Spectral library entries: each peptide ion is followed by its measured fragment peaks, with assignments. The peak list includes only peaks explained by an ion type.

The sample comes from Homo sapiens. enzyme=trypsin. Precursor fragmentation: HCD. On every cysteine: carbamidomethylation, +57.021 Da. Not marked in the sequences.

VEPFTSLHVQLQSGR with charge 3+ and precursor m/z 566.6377
102.055 21 imm. E
110.072 34 imm. H
120.081 33 imm. F
175.119 14 y1
201.124 100 a2
217.134 59 int. PF-CO
229.119 52 b2
245.129 28 int. PF
319.173 11 y3
346.176 12 int. PFT
433.209 7 int. PFTS
439.230 9 int. TSLH
447.232 18 y4
462.755 27 y8²⁺
490.601 52 y13³⁺
519.298 9 y9²⁺
546.294 7 int. PFTSL
560.316 30 y5
562.813 18 y10²⁺
604.332 6 y11-H2O²⁺
613.337 88 y11²⁺
671.350 6 y6-NH3
677.866 8 y12-H2O²⁺
683.353 14 int. PFTSLH
686.871 78 y12²⁺
688.374 55 y6
726.390 7 y13-H2O²⁺
726.890 9 y13-NH3²⁺
735.397 80 y13²⁺
787.443 48 y7
790.914 6 y14-H2O²⁺
924.503 54 y8
1037.584 8 y9
1124.621 13 y10
1225.668 11 y11
Confidence: secure, 99%

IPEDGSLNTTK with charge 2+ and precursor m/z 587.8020
129.102 5 y1-H2O
130.086 1 y1-NH3
147.112 4 y1
183.149 8 a2
199.107 9 int. PE-CO
211.144 8 b2
227.102 12 int. PE
248.160 3 y2
342.129 6 int. PED
349.206 3 y3
455.213 1 b4
463.249 2 y4
522.255 7 y10-H2O²⁺
531.258 100 y10²⁺
576.330 1 y5
663.360 1 y6
720.388 8 y7
835.413 23 y8
946.439 3 y9-H2O
964.455 20 y9
1061.510 11 y10
Confidence: secure, 99%

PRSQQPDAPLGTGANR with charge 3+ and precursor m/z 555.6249
175.120 7 y1
183.151 26 int. PL-CO
211.145 11 int. PL
213.088 26 int. PD
216.100 2 int. SQ
254.163 4 b2
272.136 2 y2-NH3
284.126 16 int. PDA
299.159 12 b5²⁺
347.687 3 b6²⁺
384.214 9 y8-H2O²⁺
393.219 54 y8²⁺
396.689 8 b7-NH3²⁺
405.201 27 b7²⁺
417.223 19 y4
431.713 6 b8-H2O²⁺
440.721 19 b8²⁺
469.259 12 b4
480.242 2 b9-H2O²⁺
489.243 12 b9²⁺
518.271 16 y5
549.950 6 precursor-NH3³⁺
557.285 9 y6-H2O
569.316 11 a5
575.294 100 y6
597.315 55 b5
670.366 3 y7-H2O
688.379 40 y7
767.419 7 y8-H2O
785.432 77 y8
809.396 49 b7
852.441 9 a8
856.468 18 y9
862.415 2 b8-H2O
863.410 6 b8-NH3
880.433 59 b8
971.502 2 y10
1068.559 3 y11
Confidence: secure, 99%

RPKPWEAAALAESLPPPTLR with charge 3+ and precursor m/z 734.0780
185.128 1 int. AL
254.160 5 b2
292.180 5 y5²⁺
340.707 20 y6²⁺
385.205 1 int. ALAE
413.180 1 int. PWE
468.751 1 b8²⁺
486.301 2 y4
504.271 8 b9²⁺
560.816 12 b10²⁺
583.350 8 y5
596.329 2 b11²⁺
596.835 2 b11²⁺ isotope
660.857 10 b12²⁺
663.375 2 y6-NH3
680.406 100 y6
695.368 15 b13-H2O²⁺
704.369 10 b13²⁺
751.909 2 b14-H2O²⁺
752.407 4 b14-NH3²⁺
760.917 2 b14²⁺
793.490 6 y7
880.512 10 y8
1007.542 4 b9
1009.558 8 y9
1080.608 7 y10
1120.620 4 b10
1407.744 2 b13
1520.812 4 b14
Confidence: secure, 99%